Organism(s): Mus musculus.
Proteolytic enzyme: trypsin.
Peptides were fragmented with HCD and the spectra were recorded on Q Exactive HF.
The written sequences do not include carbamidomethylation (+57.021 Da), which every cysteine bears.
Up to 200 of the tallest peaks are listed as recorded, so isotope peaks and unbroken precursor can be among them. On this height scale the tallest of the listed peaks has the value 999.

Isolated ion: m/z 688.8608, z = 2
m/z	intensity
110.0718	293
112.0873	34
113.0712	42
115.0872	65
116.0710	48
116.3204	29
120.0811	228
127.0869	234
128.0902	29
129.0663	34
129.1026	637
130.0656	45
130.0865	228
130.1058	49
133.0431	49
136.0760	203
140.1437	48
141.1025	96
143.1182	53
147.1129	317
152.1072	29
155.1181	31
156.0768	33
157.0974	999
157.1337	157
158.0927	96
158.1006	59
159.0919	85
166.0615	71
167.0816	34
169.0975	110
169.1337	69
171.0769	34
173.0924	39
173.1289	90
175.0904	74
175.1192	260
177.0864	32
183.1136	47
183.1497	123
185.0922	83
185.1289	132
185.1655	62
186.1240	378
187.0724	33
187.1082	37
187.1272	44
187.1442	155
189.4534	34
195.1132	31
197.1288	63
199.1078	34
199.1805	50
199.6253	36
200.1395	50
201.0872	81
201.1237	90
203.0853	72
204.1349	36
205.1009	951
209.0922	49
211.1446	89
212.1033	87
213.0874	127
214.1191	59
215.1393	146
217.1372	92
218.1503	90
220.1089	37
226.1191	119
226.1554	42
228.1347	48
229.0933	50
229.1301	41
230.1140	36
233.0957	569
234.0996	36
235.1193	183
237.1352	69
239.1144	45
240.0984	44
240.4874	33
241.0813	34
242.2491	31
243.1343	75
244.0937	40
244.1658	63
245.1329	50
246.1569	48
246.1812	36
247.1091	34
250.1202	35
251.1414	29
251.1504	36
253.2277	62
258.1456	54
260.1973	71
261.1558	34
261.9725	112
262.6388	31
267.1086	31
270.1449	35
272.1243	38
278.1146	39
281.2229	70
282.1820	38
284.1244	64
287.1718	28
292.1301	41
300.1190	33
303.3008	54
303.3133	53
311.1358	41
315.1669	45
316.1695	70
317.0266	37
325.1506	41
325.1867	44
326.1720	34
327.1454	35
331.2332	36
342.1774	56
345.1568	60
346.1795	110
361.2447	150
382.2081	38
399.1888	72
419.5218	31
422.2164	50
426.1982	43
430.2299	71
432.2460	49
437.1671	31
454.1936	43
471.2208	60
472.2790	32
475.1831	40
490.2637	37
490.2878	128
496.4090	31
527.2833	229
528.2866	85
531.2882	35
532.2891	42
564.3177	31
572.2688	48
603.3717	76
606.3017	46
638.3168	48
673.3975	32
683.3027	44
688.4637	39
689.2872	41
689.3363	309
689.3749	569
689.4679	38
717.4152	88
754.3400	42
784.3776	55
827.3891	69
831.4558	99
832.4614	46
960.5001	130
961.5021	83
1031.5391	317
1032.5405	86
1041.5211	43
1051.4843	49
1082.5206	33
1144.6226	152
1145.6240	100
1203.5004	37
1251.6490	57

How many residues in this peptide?
Length: 12 residues.

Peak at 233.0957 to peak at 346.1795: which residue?
With a residue mass of 113.0841, leucine or isoleucine (L/I) matches the gap of 113.0838.

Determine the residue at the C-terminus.
K = lysine.

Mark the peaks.
147.1129 y(1) +K, 260.1973 y(2) +L, 361.2447 y(3) +T, 490.2878 y(4) +E, 603.3717 y(5) +L, 717.4152 y(6) +N, 831.4558 y(7) +N, 960.5001 y(8) +E, 1031.5391 y(9) +A, 1144.6226 y(10) +L, 233.0957 b(2) +TM, 346.1795 b(3) +L, 129.1026 y(1)-H2O, 130.0865 y(1)-NH3, 472.2790 y(4)-H2O, 205.1009 a(2), 316.1695 int MLA, 342.1774 int NNL, 471.2208 int ENNL, 130.1058 y(1)-H2O isotope, 234.0996 b(2) isotope, 832.4614 y(7) isotope, 961.5021 y(8) isotope, 1032.5405 y(9) isotope, 1145.6240 y(10) isotope

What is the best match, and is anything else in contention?
- TMLAENNLETLK - 0.99

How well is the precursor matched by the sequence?
m/z calculated: 688.8581. Resulting error: +3.9 ppm.

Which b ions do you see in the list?
b2 and b3.

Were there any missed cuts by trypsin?
Count: 0.

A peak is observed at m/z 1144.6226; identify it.
m/z 1144.6226 corresponds to y(10), i.e. the last 10 residues (LAENNLETLK), charge 1+.